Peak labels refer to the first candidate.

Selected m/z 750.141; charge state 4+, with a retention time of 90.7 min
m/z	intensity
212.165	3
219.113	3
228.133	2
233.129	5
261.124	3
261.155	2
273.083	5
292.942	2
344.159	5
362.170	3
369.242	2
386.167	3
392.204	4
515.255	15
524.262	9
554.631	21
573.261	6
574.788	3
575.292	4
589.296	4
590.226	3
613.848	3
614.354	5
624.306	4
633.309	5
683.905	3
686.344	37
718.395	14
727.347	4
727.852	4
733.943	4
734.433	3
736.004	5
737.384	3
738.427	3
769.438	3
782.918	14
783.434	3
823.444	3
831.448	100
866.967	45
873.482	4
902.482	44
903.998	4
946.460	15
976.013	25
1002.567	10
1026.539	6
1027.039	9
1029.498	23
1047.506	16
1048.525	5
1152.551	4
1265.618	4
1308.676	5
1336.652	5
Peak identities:
  718.395 y12^2
  782.918 y13^2 +E
  831.448 y14^2 +P
  554.631 y14^3
  866.967 y15^2 +A
  902.482 y16^2 +A
  976.013 y17^2 +F
  1026.539 y18^2 +T
  573.261 b5
  686.344 b6 +L
  392.204 b7^2 +P
  946.460 b8 +Y
  1047.506 b9 +T
  524.262 b9^2
  1265.618 b11 +FA
  633.309 b11^2
  1336.652 b12 +A
  1029.498 b9-H2O
  515.255 b9-H2O^2
  624.306 b11-H2O^2
  219.113 int FA
  233.129 int PY-CO
  261.124 int PY
  344.159 int PYT-H2O
  362.170 int PYT
  1027.039 y18^2 13C
Top hit: ATRDELPYTFAAPESYEELRSLLLGR (90%)
Theoretical neutral mass: 2996.5244 Da; Matched intensity: 80%; Backbone bonds with an ion: 10 of 25; Protein match: Nucleolar protein 14 (NOP14, P78316); Residues: 417-442; Residues whose order the peaks leave open: A1-E5, S15-R26

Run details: The material is from Homo sapiens. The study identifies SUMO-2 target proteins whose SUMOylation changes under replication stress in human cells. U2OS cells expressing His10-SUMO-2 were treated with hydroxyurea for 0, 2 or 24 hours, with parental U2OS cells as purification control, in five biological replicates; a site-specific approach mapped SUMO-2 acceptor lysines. Conditions of this sample: strain: U2OS; treatment: hydroxyurea; time: 2 h; extract: His10-SUMO-2 conjugate purification (denaturing). Digestion of the proteins employed trypsin. Dissociation method: HCD.